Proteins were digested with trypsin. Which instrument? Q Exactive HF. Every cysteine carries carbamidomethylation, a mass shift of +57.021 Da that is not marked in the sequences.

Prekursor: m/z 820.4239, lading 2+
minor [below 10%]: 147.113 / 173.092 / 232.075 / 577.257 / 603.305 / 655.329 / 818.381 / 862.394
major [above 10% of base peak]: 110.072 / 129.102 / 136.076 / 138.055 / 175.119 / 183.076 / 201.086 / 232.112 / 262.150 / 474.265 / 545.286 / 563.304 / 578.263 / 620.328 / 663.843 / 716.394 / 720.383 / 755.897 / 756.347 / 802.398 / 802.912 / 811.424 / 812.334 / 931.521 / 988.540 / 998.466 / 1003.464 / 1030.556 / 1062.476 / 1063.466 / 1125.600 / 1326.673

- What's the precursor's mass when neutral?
  Result 1638.833 Da; calc: (m/z − 1.00728) × 2.

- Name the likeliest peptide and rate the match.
  (ac)-SAISNHGSKIEGLER 85%

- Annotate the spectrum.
  y1 +R (175.119) | y4 +GLE (474.265) | y5 +E (603.305) | y6 +I (716.394) | y8 +SK (931.521) | y9 +G (988.540) | y10 +H (1125.600) | y10^2 (563.304) | y11^2 +N (620.328) | y12 +S (1326.673) | y12^2 (663.843) | y13^2 +I (720.383) | y14^2 +A (755.897) | b2 +(ac)-SA (201.086) | y12-17^2 (655.329) | b2-18 (183.076) | a2 (173.092) | precursor-18^2 (811.424) | Imm-H (110.072)

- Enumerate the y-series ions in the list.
  y1, y4, y5, y6, y8, y9, y10, y11, y12, y13 and y14.

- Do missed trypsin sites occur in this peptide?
  Cleavage was missed after K9, for a total of 1.

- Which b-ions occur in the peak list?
  b2.